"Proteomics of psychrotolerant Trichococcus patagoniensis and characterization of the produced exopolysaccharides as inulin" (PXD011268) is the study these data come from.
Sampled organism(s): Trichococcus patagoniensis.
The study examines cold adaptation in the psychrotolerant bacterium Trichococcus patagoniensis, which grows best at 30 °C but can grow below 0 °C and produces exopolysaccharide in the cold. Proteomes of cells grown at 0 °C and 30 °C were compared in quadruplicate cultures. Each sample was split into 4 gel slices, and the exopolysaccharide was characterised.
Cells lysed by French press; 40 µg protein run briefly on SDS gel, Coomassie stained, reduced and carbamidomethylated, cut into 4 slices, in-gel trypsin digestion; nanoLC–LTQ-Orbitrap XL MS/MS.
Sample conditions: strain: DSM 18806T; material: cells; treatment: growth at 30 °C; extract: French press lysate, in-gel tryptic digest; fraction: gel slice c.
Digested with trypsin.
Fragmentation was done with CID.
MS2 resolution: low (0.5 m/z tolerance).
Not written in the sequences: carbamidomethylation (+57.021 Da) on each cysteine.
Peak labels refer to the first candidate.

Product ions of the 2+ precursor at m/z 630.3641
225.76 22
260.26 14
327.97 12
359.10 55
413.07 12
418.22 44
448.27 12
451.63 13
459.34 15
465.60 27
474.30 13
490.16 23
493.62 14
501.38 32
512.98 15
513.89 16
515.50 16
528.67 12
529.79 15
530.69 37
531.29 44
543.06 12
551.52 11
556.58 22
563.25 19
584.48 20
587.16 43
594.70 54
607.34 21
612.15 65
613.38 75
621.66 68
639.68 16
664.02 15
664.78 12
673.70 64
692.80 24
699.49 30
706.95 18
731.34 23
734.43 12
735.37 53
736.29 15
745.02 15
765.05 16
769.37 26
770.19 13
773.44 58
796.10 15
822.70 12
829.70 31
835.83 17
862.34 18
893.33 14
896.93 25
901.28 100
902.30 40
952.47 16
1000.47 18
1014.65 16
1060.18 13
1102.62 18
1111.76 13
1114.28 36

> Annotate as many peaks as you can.
y2 +LK 260.26; y4 +DV 474.30; y5 +L 587.16; y7 +DA 773.44; y9 +LK 1014.65; y11++ +SS 594.70; b10 1000.47; y3 or b4 359.10; y8 or b9 901.28

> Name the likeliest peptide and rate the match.
ASSLKDALDVLK - almost certain, 99%

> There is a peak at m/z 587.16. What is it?
m/z 587.16 represents y5, namely the last 5 residues (LDVLK), charge 1+.